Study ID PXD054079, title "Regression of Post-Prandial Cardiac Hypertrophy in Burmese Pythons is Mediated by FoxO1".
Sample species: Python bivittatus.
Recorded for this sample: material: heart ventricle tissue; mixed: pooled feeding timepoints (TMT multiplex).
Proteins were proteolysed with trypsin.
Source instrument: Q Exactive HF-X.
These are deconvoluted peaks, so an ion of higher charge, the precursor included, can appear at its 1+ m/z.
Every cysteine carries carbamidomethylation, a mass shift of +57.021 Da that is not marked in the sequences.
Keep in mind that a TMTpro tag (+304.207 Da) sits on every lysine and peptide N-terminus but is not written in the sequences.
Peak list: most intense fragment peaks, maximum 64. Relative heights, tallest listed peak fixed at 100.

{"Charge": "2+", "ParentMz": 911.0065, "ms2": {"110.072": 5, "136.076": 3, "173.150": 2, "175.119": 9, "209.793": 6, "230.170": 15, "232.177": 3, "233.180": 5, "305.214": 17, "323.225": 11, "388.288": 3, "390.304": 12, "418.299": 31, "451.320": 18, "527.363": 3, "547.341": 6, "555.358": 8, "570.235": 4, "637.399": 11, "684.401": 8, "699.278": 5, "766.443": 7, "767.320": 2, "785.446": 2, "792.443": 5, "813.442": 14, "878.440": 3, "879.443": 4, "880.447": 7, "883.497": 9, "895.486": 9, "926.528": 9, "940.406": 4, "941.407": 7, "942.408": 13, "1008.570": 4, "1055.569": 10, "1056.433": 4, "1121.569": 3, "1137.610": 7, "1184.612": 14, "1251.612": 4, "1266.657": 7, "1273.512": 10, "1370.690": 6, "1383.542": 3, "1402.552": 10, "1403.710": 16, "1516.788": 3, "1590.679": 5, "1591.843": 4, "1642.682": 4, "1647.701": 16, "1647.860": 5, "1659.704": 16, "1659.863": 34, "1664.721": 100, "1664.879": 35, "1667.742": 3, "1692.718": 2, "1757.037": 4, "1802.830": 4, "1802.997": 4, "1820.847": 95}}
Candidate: LHEEIEEWK (99%)
Elemental formula: C71[13C]14H131N15[15N]4O24; Theoretical neutral mass: 1819.9965 Da; Backbone bonds with an ion: 8 of 8; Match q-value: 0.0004; Source protein: General vesicular transport factor p115 (USO1, A0A9F2R6Z6); Residues: 747-755; Protein's organism: Python bivittatus; Neutral mass: 1819.998 Da; Residues the ladder does not order: none
Peaks accounted for: imm. H = 110.072, tag ion = 305.214, a1 = 390.304, b1 = 418.299, y1 = 451.320, a2 = 527.363, b2 = 555.358, y2 = 637.399, b3 = 684.401, y3 = 766.443, a4 = 785.446, b4 = 813.442, y4 = 895.486, b5 = 926.528, y5 = 1008.570, b6 = 1055.569, y6 = 1137.610, b7 = 1184.612, y7 = 1266.657, b8 = 1370.690, y8 = 1403.710